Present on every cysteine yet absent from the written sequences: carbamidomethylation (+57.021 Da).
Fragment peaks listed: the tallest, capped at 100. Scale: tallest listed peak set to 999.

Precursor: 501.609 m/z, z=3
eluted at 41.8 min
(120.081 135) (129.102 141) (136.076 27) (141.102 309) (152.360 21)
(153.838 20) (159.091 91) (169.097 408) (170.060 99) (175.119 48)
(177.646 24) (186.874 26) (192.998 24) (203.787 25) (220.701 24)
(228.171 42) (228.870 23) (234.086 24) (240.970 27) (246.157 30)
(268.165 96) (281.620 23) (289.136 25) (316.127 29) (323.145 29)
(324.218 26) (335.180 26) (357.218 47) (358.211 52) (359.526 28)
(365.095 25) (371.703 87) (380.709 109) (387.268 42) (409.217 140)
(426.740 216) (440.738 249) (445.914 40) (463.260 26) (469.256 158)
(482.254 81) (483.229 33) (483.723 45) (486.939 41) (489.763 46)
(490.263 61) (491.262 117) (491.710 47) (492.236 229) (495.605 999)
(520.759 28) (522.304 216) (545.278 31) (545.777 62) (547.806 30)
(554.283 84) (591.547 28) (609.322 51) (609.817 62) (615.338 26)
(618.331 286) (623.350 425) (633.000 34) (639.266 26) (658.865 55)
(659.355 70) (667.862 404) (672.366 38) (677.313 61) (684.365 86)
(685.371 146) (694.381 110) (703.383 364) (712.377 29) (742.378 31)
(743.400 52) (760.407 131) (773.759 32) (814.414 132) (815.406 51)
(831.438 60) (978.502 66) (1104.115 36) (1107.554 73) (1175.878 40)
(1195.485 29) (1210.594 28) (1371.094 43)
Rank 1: PAVKEFAHTLYAR
Confidence: secure, 99%
Not ruled out: n/a
Modifications: none
Intensity explained: 71%
Organism: Schizosaccharomyces pombe
Neutral mass: 1501.805 Da
Specificity: one end was not made by the enzyme
Matched peaks: precursor-H2O^3 (495.605) | y5 (623.350) | b2 (169.097) | y11^2 (667.862) | y12^2 (703.383) | a2 (141.102) | y10^2 (618.331) | b8^2 (440.738) | y4 (522.304) | y12^3 (469.256) | y3 (409.217) | immonium F (120.081) | y7-NH3 (814.414) | y6 (760.407) | b9^2 (491.262) | y12-H2O^2 (694.381) | y6^2 (380.709) | b3 (268.165) | y6-H2O^2 (371.703) | y9^2 (554.283) | b9-H2O^2 (482.254) | y9 (1107.554) | y11-NH3^2 (659.355) | y8 (978.502) | y10-NH3^2 (609.817) | y9-NH3^2 (545.777) | y7 (831.438) | y11-H2O^2 (658.865) | b7 (743.400) | y10-H2O^2 (609.322) | y1 (175.119) | y8^2 (489.763) | internal VK (228.171) | b6 (672.366) | y9-H2O^2 (545.278) | b10^2 (547.806) | y2 (246.157) | immonium Y (136.076)

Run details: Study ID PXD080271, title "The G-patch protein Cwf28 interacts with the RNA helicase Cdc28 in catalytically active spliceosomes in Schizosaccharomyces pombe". The sample originates from Schizosaccharomyces pombe. Sample details: strain: h- cwf28-TAP::KanMX4; genotype: Cwf28 C-terminally TAP-tagged; material: tandem affinity purification eluate from cells; treatment: bait: Cwf28-TAP; medium: YE + 5S, 32 °C; extract: tandem affinity purification, tryptic digest. Proteolytic enzyme: trypsin. MS instrument: LTQ Orbitrap Elite | fragmentation: HCD.